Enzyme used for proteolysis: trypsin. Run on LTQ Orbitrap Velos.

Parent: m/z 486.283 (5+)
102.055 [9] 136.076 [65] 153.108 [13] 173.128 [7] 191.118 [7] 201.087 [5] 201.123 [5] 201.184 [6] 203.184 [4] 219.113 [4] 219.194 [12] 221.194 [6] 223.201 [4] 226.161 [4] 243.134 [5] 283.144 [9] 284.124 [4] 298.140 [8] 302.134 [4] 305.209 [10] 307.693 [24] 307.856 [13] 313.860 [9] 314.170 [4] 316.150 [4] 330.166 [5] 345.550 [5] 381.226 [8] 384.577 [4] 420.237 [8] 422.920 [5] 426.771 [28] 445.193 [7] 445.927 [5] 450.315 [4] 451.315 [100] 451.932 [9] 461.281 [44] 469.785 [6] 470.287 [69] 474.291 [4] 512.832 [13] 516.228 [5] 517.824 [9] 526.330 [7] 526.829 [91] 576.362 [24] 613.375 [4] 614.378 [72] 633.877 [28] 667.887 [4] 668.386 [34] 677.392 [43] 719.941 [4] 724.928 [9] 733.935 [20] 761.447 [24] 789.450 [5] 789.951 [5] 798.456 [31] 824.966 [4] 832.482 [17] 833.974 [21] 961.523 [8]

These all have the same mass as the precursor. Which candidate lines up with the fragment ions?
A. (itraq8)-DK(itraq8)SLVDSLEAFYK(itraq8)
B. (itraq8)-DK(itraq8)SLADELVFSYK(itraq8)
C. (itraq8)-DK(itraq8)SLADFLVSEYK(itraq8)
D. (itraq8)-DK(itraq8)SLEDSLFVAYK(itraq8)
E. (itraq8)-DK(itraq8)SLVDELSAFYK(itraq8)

(itraq8)-DK(itraq8)SLVDSLEAFYK(itraq8), listed as A.

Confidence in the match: confident
Interpreted peaks: imm. E = 102.055 | imm. Y = 136.076 | int. SL-CO = 173.128 | int. AF-CO = 191.118 | int. EA = 201.087 | int. SL = 201.123 | int. AF = 219.113 | y1^2 = 226.161 | int. LE = 243.134 | int. VDS-H2O = 284.124 | int. DSL-H2O = 298.140 | int. VDS = 302.134 | intact tag = 305.209 | y2^2 = 307.693 | int. LEA = 314.170 | int. DSL = 316.150 | int. SLE = 330.166 | y3^2 = 381.226 | b1 = 420.237 | b2^2 = 426.771 | int. DSLE = 445.193 | y1 = 451.315 | b3-H2O^2 = 461.281 | b3^2 = 470.287 | b4-H2O^2 = 517.824 | b4^2 = 526.829 | b5^2 = 576.362 | y2 = 614.378 | b6^2 = 633.877 | b7-H2O^2 = 668.386 | b7^2 = 677.392 | b8-H2O^2 = 724.928 | b8^2 = 733.935 | y3 = 761.447 | b9-H2O^2 = 789.450 | b9-H2O^2 iso1 = 789.951 | b9^2 = 798.456 | b10-H2O^2 = 824.966 | y4 = 832.482 | b10^2 = 833.974 | y5 = 961.523